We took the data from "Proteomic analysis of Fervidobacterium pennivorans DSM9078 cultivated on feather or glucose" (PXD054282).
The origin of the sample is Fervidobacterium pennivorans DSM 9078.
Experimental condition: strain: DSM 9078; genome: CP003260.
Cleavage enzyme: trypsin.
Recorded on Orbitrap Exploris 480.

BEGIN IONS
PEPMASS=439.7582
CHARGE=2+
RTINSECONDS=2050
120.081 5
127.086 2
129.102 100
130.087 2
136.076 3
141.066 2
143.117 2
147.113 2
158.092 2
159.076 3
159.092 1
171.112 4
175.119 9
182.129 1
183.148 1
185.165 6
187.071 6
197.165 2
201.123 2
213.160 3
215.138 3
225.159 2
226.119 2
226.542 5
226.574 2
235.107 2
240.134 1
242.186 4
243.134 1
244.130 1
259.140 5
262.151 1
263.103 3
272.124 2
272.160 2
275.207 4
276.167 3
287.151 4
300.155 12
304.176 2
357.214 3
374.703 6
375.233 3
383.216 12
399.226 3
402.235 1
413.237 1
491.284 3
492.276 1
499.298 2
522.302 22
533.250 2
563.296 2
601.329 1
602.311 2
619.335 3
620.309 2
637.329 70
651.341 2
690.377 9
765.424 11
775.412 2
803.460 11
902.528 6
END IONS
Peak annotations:
175.119 → y1 +R
276.167 → y2 +T
375.233 → y3 +V
522.302 → y4 +F
637.329 → y5 +D
765.424 → y6 +K
383.216 → y6²⁺
242.186 → b2 +LK
357.214 → b3 +D
158.092 → y1-NH3
259.140 → y2-NH3
620.309 → y5-NH3
374.703 → y6-NH3²⁺
225.159 → b2-NH3
244.130 → b4-NH3²⁺
201.123 → int VT
235.107 → int DF-CO
263.103 → int DF
120.081 → imm. F
Possible identities:
#1 LKDFVTR 99%
Modifications: none
Molecular formula: C40H67N11O11
Theoretical neutral mass: 877.5022 Da
Error: -0.3 ppm
Explained intensity: 42%
Bonds covered: 6 of 6
Protein match: Isoleucine--tRNA ligase (ileS, Q9XDB4)
Organism: Fervidobacterium pennivorans
Specificity: one end was not made by the enzyme